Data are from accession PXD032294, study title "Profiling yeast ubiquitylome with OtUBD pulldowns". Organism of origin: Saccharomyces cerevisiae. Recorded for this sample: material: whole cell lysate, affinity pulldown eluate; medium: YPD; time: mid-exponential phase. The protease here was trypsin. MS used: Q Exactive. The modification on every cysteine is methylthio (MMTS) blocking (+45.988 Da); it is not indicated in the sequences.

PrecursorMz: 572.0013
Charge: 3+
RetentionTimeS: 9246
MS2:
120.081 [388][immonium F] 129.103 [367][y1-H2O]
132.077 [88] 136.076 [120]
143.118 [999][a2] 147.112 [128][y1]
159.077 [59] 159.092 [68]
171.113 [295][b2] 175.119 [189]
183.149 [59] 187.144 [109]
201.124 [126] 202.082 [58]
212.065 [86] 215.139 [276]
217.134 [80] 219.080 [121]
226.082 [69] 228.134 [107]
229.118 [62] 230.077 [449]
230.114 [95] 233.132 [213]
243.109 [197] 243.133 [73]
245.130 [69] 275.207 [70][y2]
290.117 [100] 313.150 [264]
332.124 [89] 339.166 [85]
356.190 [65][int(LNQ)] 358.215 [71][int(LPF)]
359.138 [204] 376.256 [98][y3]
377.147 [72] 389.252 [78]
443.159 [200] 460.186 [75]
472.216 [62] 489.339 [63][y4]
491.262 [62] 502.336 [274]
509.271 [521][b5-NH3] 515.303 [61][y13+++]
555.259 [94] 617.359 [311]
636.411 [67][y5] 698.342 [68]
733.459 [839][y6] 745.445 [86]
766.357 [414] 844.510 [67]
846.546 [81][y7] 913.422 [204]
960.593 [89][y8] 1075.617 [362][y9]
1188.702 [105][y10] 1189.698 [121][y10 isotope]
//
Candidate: GILNQIDNLPFLTKK
ID confidence: 99%
Modified residues: none
Precursor error: -0.3 ppm
Intensity explained: 46%
Precursor neutral mass: 1712.982 Da
Order taken from the database: G1-I2, L3-Q5